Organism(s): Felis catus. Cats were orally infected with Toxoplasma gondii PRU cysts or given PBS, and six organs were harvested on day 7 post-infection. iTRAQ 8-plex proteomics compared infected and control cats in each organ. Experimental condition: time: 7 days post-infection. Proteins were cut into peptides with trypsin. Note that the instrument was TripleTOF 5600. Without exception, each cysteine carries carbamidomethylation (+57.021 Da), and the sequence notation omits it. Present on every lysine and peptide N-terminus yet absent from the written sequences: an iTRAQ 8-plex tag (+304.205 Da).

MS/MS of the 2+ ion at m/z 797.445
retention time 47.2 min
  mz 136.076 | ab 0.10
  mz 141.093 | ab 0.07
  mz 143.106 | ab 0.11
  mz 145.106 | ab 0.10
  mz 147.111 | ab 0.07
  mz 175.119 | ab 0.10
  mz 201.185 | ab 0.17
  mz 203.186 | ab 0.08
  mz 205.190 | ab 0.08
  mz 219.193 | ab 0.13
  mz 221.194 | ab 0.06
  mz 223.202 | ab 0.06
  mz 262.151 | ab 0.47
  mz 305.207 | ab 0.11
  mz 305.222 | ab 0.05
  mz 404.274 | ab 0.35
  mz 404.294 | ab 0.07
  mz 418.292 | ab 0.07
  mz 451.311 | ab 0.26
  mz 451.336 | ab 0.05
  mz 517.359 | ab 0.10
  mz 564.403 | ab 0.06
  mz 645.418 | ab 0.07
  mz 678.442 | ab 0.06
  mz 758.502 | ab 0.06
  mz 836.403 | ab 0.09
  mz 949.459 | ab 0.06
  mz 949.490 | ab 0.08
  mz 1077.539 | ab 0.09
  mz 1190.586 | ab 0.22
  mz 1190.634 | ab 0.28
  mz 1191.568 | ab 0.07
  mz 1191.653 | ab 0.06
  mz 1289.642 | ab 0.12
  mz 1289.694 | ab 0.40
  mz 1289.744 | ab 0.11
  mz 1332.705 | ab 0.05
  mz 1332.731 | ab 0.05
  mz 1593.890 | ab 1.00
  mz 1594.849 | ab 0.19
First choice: VLQLMNLTDSR
Confidence: confident, 99%
Modified residues: only the fixed ones; Matched intensity: 47%; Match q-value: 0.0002; Organism: Felis catus; Neutral mass: 1592.875 Da; Order not shown by the fragments: M5-D9
Peak identities:
  mz 136.076 | ab 0.10 | id ?
  mz 141.093 | ab 0.07 | id ?
  mz 143.106 | ab 0.11 | id ?
  mz 145.106 | ab 0.10 | id ?
  mz 147.111 | ab 0.07 | id ?
  mz 175.119 | ab 0.10 | id y(1)
  mz 201.185 | ab 0.17 | id ?
  mz 203.186 | ab 0.08 | id ?
  mz 205.190 | ab 0.08 | id ?
  mz 219.193 | ab 0.13 | id ?
  mz 221.194 | ab 0.06 | id ?
  mz 223.202 | ab 0.06 | id ?
  mz 262.151 | ab 0.47 | id y(2)
  mz 305.207 | ab 0.11 | id ?
  mz 305.222 | ab 0.05 | id ?
  mz 404.274 | ab 0.35 | id b(1)
  mz 404.294 | ab 0.07 | id ?
  mz 418.292 | ab 0.07 | id ?
  mz 451.311 | ab 0.26 | id ?
  mz 451.336 | ab 0.05 | id ?
  mz 517.359 | ab 0.10 | id b(2)
  mz 564.403 | ab 0.06 | id ?
  mz 645.418 | ab 0.07 | id b(3)
  mz 678.442 | ab 0.06 | id ?
  mz 758.502 | ab 0.06 | id b(4)
  mz 836.403 | ab 0.09 | id y(7)
  mz 949.459 | ab 0.06 | id ?
  mz 949.490 | ab 0.08 | id y(8)
  mz 1077.539 | ab 0.09 | id y(9)
  mz 1190.586 | ab 0.22 | id ?
  mz 1190.634 | ab 0.28 | id y(10)
  mz 1191.568 | ab 0.07 | id ?
  mz 1191.653 | ab 0.06 | id ?
  mz 1289.642 | ab 0.12 | id ?
  mz 1289.694 | ab 0.40 | id ?
  mz 1289.744 | ab 0.11 | id ?
  mz 1332.705 | ab 0.05 | id ?
  mz 1332.731 | ab 0.05 | id b(9)
  mz 1593.890 | ab 1.00 | id precursor
  mz 1594.849 | ab 0.19 | id ?